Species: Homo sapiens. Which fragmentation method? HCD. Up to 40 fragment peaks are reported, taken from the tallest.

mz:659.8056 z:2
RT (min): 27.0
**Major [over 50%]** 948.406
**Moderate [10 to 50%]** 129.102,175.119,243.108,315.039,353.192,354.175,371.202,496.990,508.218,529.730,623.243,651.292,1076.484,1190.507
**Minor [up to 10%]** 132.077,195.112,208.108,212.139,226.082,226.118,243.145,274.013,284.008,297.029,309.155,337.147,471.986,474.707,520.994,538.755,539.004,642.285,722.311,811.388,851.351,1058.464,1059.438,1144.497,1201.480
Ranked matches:
1) KNQPEVDMSDR (prob. 99%)
Mods: none
Chemical formula: C52H87N17O21S
Explained intensity: 62%
Backbone bonds with an ion: 8 of 10
Protein: Ras suppressor protein 1 (RSU1, Q15404)
Protein positions: 15-25
Neutral mass: 1317.597 Da
Order not fixed by the main ion series: M8-D10
Fragment assignments: y8 at 948.406, y10 at 1190.507, precursor-NH3++ at 651.292, y4 at 508.218, b3 at 371.202, y1 at 175.119, int NQ at 243.108, b3-NH3 at 354.175, b3-H2O at 353.192, y5 at 623.243, y9-H2O++ at 529.730, y6 at 722.311, y9-NH3 at 1059.438, b2-NH3 at 226.118, b2 at 243.145, y7 at 851.351, b7 at 811.388, y8++ at 474.707, b10 at 1144.497